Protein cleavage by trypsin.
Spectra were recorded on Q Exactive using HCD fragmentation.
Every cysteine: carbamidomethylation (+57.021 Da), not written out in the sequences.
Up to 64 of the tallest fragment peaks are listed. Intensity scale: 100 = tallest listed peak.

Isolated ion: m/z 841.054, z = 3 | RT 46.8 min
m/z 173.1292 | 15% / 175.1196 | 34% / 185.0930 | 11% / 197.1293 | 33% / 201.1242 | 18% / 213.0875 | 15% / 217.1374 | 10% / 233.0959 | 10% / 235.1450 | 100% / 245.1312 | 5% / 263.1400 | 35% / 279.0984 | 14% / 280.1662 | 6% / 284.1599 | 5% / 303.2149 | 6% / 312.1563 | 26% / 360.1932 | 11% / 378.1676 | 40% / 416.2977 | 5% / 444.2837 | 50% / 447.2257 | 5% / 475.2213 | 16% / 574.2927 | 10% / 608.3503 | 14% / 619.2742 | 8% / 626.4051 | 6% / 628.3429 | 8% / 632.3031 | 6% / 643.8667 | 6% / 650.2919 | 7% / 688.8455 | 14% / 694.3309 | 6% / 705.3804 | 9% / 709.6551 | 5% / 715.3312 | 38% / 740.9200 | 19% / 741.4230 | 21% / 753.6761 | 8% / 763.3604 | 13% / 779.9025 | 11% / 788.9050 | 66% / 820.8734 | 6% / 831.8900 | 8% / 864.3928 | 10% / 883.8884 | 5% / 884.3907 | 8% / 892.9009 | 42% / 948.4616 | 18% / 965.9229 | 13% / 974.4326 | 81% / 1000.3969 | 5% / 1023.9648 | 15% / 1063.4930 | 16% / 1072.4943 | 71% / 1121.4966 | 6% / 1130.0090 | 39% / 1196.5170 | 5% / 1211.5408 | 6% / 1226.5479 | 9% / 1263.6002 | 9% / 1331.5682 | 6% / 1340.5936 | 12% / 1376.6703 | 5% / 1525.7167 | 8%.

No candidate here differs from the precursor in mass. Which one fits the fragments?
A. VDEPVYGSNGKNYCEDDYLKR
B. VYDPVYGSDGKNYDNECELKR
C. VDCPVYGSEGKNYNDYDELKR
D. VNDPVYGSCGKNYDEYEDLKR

B, i.e. VYDPVYGSDGKNYDNECELKR. b and y ions matched in the spectrum: 4 for A, 22 for B, 4 for C and 4 for D.

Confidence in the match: confident
Fragment matches: 175.1196 y1, 303.2149 y2, 416.2977 y3, 705.3804 y5, 948.4616 y7, 1063.4930 y8, 1226.5479 y9, 1340.5936 y10, 1525.7167 y12, 763.3604 y12^2, 820.8734 y13^2, 864.3928 y14^2, 892.9009 y15^2, 974.4326 y16^2, 1023.9648 y17^2, 1072.4943 y18^2, 715.3312 y18^3, 1130.0090 y19^2, 753.6761 y19^3, 1211.5408 y20^2, 263.1400 b2, 378.1676 b3, 475.2213 b4, 574.2927 b5, 883.8884 y15-H2O^2, 884.3907 y15-NH3^2, 965.9229 y16-NH3^2, 1121.4966 y19-NH3^2, 245.1312 b2-H2O, 235.1450 a2, 447.2257 a4, 185.0930 DP-CO internal, 197.1293 PV internal, 213.0875 DP internal, 279.0984 YD internal, 312.1563 DPV internal, 360.1932 PVY internal, 619.2742 PVYGSD internal